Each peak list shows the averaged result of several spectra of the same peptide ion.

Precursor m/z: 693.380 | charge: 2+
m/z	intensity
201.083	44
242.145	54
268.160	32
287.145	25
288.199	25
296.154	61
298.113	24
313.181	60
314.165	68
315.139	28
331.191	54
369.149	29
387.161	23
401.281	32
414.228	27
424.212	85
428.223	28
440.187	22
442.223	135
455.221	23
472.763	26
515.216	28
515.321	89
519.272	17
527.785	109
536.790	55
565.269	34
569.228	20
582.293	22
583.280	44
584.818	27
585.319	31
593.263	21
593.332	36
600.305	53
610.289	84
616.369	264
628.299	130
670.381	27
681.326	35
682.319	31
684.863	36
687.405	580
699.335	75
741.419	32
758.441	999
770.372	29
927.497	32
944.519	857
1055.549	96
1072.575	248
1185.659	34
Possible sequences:
1) EALQWAATNLLR [0.99]
Calculated mass: 1384.7463 Da | Cleavages seen: 9 of 11 | Residues whose order the peaks leave open: E1-A2, L11-R12
Peak assignments: 201.083 [b2] | 242.145 [int(LQ)] | 287.145 [int(QW-CO)] | 288.199 [y2] | 296.154 [b3-H2O] | 313.181 [int(ALQ)] | 314.165 [b3] | 315.139 [int(QW)] | 401.281 [y3] | 414.228 [a4] | 424.212 [b4-H2O] | 428.223 [int(LQW)] | 442.223 [b4] | 472.763 [y8++] | 515.321 [y4] | 527.785 [y9-H2O++] | 536.790 [y9++] | 584.818 [y10-NH3++] | 585.319 [y10-NH3++ isotope] | 593.332 [y10++] | 600.305 [a5] | 610.289 [b5-H2O] | 616.369 [y5] | 628.299 [b5] | 670.381 [y6-NH3] | 681.326 [b6-H2O] | 682.319 [b6-H2O isotope] | 684.863 [precursor-NH3++] | 687.405 [y6] | 699.335 [b6] | 741.419 [y7-NH3] | 758.441 [y7] | 770.372 [b7] | 927.497 [y8-NH3] | 944.519 [y8] | 1055.549 [y9-NH3] | 1072.575 [y9] | 1185.659 [y10]

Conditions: Taxonomy: Zea mays. Spectra were acquired by CID fragmentation.